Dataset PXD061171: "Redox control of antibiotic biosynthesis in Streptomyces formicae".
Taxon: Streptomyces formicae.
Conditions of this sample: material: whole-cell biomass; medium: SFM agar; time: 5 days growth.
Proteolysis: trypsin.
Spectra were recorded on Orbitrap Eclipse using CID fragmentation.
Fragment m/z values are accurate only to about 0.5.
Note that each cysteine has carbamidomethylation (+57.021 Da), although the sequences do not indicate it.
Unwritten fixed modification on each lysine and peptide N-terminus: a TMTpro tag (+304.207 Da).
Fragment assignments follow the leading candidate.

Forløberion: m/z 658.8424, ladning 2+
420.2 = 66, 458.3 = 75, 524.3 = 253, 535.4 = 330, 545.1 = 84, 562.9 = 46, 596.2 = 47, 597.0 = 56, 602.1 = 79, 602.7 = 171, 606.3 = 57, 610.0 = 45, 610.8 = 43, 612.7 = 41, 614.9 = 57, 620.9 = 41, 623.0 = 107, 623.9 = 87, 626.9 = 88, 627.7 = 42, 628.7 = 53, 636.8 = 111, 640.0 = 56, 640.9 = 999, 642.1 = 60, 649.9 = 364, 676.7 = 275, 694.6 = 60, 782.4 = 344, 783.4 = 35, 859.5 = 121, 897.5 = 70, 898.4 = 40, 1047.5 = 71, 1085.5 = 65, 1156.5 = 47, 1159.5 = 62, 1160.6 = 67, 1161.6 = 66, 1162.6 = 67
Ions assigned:
ion	m/z
y4	458.3
y8	782.4
y9	897.5
b1	420.2
b2	535.4
b6	859.5
b8	1085.5
parent-H2O^2+	649.9
y8 isotope	783.4
y9 isotope	898.4
Likeliest peptide: DDGPGIPEGR
ID confidence: 99%
Modifications: only the fixed ones
Molecular formula: C49[13C]7H90N14[15N]2O20
Calculated monoisotopic mass: 1315.6693 Da
Share of listed intensity explained: 31%
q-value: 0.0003
Neutral mass: 1315.670 Da
Stretches of unproven order: G3-I6, P7-E8, G9-R10